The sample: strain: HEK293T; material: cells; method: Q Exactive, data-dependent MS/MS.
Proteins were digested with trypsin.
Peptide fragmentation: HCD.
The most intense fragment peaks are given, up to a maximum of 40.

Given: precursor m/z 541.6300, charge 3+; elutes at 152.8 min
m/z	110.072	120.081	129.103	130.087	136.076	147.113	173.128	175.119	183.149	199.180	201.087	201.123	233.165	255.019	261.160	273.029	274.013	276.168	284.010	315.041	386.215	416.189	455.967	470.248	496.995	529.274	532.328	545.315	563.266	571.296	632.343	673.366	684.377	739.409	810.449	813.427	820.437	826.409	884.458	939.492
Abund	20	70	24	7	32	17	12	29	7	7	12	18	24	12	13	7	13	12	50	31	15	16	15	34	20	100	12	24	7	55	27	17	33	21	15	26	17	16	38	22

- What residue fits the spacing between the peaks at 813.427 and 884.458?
  Gap 71.031: alanine (A), residue mass 71.037.

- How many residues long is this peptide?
  Residue count: 14.

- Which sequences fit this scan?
  [+43.0058]-RSELPIAELTGHTR
Match confidence: highly likely
Other candidates: nothing close

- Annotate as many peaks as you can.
  110.072: imm H; 175.119: y(1); 201.087: internal AE; 276.168: y(2); 416.189: b(3); 470.248: y(4); 529.274: b(4); 571.296: y(5); 684.377: y(6); 739.409: b(6); 810.449: b(7); 813.427: y(7); 884.458: y(8); 939.492: b(8)

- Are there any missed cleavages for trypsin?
  1, namely after R1.

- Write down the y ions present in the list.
  y1, y2, y4, y5, y6, y7 and y8.

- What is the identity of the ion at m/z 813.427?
  The annotation at m/z 813.427 is y(7), which stands for the last 7 residues (ELTGHTR), charge 1+.

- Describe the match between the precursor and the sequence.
  The error is +9.0 ppm relative to the theoretical m/z of 541.6251.